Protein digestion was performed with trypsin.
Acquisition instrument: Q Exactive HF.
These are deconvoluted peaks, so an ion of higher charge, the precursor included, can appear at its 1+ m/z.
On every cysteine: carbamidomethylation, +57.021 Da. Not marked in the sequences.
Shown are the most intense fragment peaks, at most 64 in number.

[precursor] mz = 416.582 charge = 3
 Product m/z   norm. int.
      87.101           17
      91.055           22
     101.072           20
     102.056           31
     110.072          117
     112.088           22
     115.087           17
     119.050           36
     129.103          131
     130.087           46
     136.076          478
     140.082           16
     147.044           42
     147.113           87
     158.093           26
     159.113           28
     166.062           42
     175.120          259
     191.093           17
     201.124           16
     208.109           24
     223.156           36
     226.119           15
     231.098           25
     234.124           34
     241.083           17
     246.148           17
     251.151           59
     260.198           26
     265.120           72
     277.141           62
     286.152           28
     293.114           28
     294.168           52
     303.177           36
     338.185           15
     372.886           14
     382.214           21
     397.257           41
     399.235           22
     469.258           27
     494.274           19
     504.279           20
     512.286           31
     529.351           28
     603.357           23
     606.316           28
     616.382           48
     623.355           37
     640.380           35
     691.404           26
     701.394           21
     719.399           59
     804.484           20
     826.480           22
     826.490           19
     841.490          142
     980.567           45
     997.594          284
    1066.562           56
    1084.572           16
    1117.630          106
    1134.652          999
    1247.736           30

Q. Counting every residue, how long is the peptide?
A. Residues: 10.

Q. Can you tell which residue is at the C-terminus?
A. Arginine (R)

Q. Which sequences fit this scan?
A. LHRPQSLLQR, probability 0.99

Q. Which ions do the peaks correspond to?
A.
101.072 immonium Q
110.072 immonium H
112.088 immonium R-17
158.093 y1-17
175.120 y1
201.124 internal-SL
223.156 a2
226.119 internal-PQ
251.151 b2
286.152 y2-17
294.168 internal-HR
303.177 y2
399.235 y3-17
529.351 y4
616.382 y5
691.404 a6
701.394 b6-18
719.399 b6
841.490 y7
980.567 y8-17
997.594 y8
1117.630 y9-17
1134.652 y9
1247.736 precursor

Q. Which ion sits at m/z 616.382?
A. m/z 616.382 corresponds to y5, i.e. the last 5 residues (SLLQR), charge 1+.

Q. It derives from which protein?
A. 3-oxoacyl-[acyl-carrier-protein] reductase FabG (fabG15, A0ABY3ZCI7), residues 216 to 225.

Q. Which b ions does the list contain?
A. b2 and b6.